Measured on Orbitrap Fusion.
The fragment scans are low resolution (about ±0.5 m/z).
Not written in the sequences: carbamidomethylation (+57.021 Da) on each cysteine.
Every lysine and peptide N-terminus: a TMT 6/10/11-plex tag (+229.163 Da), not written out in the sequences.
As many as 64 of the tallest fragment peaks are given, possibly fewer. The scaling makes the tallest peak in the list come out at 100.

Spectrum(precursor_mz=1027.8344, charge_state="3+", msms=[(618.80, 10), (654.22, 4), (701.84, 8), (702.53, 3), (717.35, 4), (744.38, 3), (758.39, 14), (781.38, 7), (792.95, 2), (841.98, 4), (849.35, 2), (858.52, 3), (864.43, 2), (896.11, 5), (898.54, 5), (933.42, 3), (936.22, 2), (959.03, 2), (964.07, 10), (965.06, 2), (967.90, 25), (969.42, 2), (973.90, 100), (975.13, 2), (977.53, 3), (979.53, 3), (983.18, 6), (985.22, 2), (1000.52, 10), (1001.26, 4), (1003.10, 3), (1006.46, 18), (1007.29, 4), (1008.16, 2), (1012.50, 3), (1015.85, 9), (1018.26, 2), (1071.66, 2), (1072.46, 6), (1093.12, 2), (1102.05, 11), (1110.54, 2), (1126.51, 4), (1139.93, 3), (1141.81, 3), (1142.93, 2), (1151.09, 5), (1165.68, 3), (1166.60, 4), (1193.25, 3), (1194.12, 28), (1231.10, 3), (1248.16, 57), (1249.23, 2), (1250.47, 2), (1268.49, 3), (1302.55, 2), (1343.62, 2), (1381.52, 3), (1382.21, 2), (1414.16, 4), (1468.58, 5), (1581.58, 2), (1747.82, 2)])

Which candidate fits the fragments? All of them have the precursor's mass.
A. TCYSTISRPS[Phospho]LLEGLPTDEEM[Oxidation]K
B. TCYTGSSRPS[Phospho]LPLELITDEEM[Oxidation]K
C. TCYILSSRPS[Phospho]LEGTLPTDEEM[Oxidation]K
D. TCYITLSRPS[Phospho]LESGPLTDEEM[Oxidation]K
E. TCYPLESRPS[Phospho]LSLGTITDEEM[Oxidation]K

TCYPLESRPS[Phospho]LSLGTITDEEM[Oxidation]K, option E. The counts of b and y ions that match are 6 for A, 7 for B, 8 for C, 8 for D and 15 for E.

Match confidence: 85%
Other possibilities: TCYPLES[Phospho]RPSLSLGTITDEEM[Oxidation]K 10%
Identified fragments for the first candidate: 781.38 y4, 1110.54 y7, 1268.49 y9, 1381.52 y10, 1468.58 y11, 1581.58 y12, 654.22 b3, 864.43 b5, 618.80 b8++, 1151.09 b18++, 1747.82 y14-H3PO4, 701.84 b10-H3PO4++, 758.39 b11-H3PO4++, 858.52 b13-H3PO4++, 1102.05 b18-H3PO4++, 1231.10 b20-H3PO4++